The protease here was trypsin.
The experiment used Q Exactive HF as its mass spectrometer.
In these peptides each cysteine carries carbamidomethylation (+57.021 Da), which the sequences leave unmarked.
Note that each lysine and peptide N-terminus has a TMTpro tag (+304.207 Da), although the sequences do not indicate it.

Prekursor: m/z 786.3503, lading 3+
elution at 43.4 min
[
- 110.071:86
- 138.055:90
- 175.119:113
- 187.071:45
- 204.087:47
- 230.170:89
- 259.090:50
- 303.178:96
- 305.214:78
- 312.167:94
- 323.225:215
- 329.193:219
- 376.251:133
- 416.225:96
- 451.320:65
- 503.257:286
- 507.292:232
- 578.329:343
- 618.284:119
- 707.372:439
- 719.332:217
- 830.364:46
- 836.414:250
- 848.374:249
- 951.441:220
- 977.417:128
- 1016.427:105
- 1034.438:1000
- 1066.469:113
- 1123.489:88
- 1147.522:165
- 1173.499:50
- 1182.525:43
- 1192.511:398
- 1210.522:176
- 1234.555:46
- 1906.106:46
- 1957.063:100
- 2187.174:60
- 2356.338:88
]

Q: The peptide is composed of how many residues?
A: 20 residues.

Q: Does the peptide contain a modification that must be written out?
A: Yes, this peptide carries deamidation on N7.

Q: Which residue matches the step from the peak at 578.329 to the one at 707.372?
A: Subtraction gives 129.043, which matches the residue mass of glutamate (E) (129.043).

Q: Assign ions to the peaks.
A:
- y1 +R, 175.119
- y3 +PG, 329.193
- y4 +S, 416.225
- y5 +S, 503.257
- y6 +D, 618.284
- y7 +T, 719.332
- y8 +E, 848.374
- y9 +E, 977.417
- y10 +G, 1034.438
- y11 +I, 1147.522
- y12 +S, 1234.555
- b1 +A, 376.251
- b2 +M, 507.292
- b3 +A, 578.329
- b4 +E, 707.372
- b5 +E, 836.414
- b6 +D, 951.441
- b7 +N(deam), 1066.469
- b8 +G, 1123.489
- b9 +S, 1210.522
- y3-NH3, 312.167
- y8-H2O, 830.364
- y10-H2O, 1016.427
- b9-H2O, 1192.511
- a9, 1182.525
- internal-GE, 187.071
- internal-EE, 259.090
- tag ion, 305.214

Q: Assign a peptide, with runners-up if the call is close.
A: AMAEEDN(deam)GSIGEETDSSPGR
Chance of being right: 99%

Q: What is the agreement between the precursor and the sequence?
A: Calc. m/z 786.3505, error -0.3 ppm.